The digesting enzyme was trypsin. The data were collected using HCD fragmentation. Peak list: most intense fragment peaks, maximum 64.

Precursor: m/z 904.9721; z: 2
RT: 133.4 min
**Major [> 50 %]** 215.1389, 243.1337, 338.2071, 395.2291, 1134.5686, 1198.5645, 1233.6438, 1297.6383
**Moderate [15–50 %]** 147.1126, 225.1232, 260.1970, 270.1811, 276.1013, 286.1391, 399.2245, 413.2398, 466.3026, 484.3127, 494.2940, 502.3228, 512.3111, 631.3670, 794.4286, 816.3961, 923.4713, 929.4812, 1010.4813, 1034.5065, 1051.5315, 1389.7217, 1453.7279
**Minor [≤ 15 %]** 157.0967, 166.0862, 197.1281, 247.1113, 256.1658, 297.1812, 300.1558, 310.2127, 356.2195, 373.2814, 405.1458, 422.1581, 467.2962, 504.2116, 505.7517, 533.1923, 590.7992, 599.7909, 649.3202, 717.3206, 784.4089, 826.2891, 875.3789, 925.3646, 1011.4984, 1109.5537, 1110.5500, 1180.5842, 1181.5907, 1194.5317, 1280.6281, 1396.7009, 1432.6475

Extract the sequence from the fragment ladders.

Precursor neutral mass is 1807.930 Da (m/z 904.9721, charge state 2+).

The y series goes from the C-terminus, and its starting value is water plus a proton (19.018):
y1 147.1126: +128.0948 = K
y2 260.1970: +113.0844 = L/I
y3 373.2814: +113.0844 = L/I
y4 502.3228: +129.0414 = E
y5 631.3670: +129.0442 = E
y6 794.4286: +163.0616 = Y
y7 923.4713: +129.0427 = E
y8 1051.5315: +128.0602 = Q
y9 1198.5645: +147.0330 = M(+15.99)
y10 1297.6383: +99.0738 = V
y11 1396.7009: +99.0626 = V
y12 1453.7279: +57.0270 = G
Remaining mass between the last y ion and MH+: 355.21 = an open gap

b ions, from the N-terminus, starting at a proton (1.007):
b2 243.1337: +242.1264 = a mass that would fit E + L/I, or K + N
b3 356.2195: +113.0858 = L/I
b4 413.2398: +57.0203 = G
b5 512.3111: +99.0713 = V

What the steps support is {242.1264}LGVVM(ox)QEYEELLK; they leave the rest open. Leu and Ile weigh the same, so both are written L.

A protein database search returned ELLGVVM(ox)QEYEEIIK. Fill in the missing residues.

242.1264: EL, 242.127 by calculation
Calculated mass 1807.928 Da; observed 1807.930 Da.

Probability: 0.99
Annotation: 147.1126 [y1]; 157.0967 [internal-GV]; 215.1389 [a2]; 225.1232 [b2-H2O]; 243.1337 [b2]; 247.1113 [internal-VM(ox)]; 256.1658 [internal-GVV]; 260.1970 [y2]; 270.1811 [internal-LGV]; 276.1013 [internal-M(ox)Q]; 338.2071 [b3-H2O]; 356.2195 [b3]; 373.2814 [y3]; 395.2291 [b4-H2O]; 405.1458 [internal-M(ox)QE]; 413.2398 [b4]; 422.1581 [internal-EYE]; 484.3127 [y4-H2O]; 494.2940 [b5-H2O]; 502.3228 [y4]; 504.2116 [internal-VM(ox)QE]; 512.3111 [b5]; 599.7909 [y9 2+]; 631.3670 [y5]; 649.3202 [y10 2+]; 794.4286 [y6]; 923.4713 [y7]; 1034.5065 [y8-NH3]; 1051.5315 [y8]; 1134.5686 [y9-CH4SO]; 1198.5645 [y9]; 1233.6438 [y10-CH4SO]; 1297.6383 [y10]; 1389.7217 [y12-CH4SO]; 1396.7009 [y11]; 1453.7279 [y12]